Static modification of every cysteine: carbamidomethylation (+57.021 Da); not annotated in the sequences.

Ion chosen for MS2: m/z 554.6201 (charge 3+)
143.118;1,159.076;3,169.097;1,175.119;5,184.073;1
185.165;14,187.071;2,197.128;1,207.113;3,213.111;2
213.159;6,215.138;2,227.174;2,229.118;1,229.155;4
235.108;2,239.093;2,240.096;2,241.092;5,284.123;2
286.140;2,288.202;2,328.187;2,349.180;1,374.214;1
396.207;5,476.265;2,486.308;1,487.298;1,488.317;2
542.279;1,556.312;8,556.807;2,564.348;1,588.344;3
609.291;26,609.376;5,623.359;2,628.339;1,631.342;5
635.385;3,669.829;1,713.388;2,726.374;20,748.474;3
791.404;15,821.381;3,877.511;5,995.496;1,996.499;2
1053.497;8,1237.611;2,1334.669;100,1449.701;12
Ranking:
* VLDPAIPIPDPYSSR with a sodium ion in place of a proton (+21.982 Da); the site is not settled, 0.90
Source protein: Laminin subunit beta-2 (LAMB2, P55268)
Location: 221-235
Protein's organism: Homo sapiens
Neutral mass: 1660.838 Da
What each peak is:
mz,ion
169.10,int. PA
175.12,y1
185.17,a2
213.16,b2
229.12,int. LD
284.12,int. DPA
328.19,b3
349.18,y3
1053.50,y9
1237.61,y11
1334.67,y12
1449.70,y13

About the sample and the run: The sample was sourced from Homo sapiens. Observational proteomic study comparing podocyte proteins in laser-microdissected glomeruli from kidney biopsies of adults with minimal change disease and primary focal segmental glomerulosclerosis against membranous nephropathy (proteinuric control) and time-zero kidney transplant biopsies (nonproteinuric control). Each case was processed and analysed separately by label-free LC-MS/MS. Enzyme: trypsin. MS used: Q Exactive.